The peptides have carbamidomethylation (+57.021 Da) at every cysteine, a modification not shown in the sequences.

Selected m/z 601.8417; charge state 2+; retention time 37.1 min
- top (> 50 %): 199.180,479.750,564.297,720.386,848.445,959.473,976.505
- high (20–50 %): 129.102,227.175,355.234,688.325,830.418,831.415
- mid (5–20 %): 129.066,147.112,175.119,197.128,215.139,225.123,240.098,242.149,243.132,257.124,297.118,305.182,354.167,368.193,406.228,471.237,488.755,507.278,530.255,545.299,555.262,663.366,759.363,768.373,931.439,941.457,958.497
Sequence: LLQQGVGTTGTK (0.99)
Formula: C51H91N15O18
Theoretical neutral mass: 1201.6667 Da
Error: +1.8 ppm
Explained intensity: 77%
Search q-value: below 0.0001
Assigned peaks: 129.102 = y1-H2O; 147.112 = y1; 199.180 = a2; 227.175 = b2; 242.149 = internal LQ; 257.124 = internal QQ; 305.182 = y3; 355.234 = b3; 406.228 = y4; 479.750 = y10-H2O++; 488.755 = y10++; 507.278 = y5; 545.299 = y11++; 564.297 = y6; 663.366 = y7; 720.386 = y8; 831.415 = y9-NH3; 848.445 = y9; 958.497 = y10-H2O; 959.473 = y10-NH3; 976.505 = y10

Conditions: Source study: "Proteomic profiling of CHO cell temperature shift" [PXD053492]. organism=Cricetulus griseus. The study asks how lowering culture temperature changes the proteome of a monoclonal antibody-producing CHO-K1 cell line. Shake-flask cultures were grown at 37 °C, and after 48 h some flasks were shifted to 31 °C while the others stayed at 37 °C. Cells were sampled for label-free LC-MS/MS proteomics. Conditions of this sample: strain: CHO-K1 (monoclonal antibody producing); material: cells; medium: SFM-II; treatment: 37 °C (no shift). Enzyme: trypsin. Measured on Orbitrap Eclipse (HCD).